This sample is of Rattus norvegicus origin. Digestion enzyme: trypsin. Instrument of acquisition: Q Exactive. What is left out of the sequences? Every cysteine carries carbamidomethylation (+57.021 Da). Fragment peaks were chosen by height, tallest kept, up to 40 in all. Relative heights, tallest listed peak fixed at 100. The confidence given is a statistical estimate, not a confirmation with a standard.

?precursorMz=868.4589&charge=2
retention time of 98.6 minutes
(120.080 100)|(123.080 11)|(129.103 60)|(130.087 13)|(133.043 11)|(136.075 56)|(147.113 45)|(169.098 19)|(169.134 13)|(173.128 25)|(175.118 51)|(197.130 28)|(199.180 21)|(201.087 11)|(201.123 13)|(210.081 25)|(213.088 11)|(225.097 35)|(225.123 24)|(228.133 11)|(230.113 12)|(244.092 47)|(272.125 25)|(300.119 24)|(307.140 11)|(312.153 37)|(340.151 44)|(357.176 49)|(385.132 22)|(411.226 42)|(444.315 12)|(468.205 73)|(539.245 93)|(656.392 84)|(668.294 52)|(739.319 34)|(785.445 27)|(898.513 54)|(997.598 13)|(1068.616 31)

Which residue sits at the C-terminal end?
Lysine, K.

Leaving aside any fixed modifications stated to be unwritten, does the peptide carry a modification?
Yes (cyclisation to pyroglutamate on the N-terminus).

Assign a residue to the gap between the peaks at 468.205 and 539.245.
Gap 71.040: alanine (A), residue mass 71.037.

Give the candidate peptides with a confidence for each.
[Gln->pyro-Glu]-QLDQAEAVLEPDVVVK (0.99)

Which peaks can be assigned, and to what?
y1 at 147.113 | y4 at 444.315 | y6 at 656.392 | y7 at 785.445 | y8 at 898.513 | y9 at 997.598 | y10 at 1068.616 | b2 at 225.123 | b3 at 340.151 | b4 at 468.205 | b5 at 539.245 | b6 at 668.294 | b7 at 739.319 | y1-H2O at 129.103 | y1-NH3 at 130.087 | a2 at 197.130 | a3 at 312.153 | internal-AE at 201.087 | internal-PD at 213.088 | internal-DQ at 244.092 | internal-AEA at 272.125 | internal-LDQ at 357.176

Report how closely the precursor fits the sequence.
Theoretical m/z = 868.4593, thus error = -0.4 ppm.

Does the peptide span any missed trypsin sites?
There are none.

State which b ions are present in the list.
b2, b3, b4, b5, b6 and b7.

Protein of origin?
Selenoprotein S (Selenos, Q8VHV8), residues 62 to 77 (not unique: other genes encoding it, 1).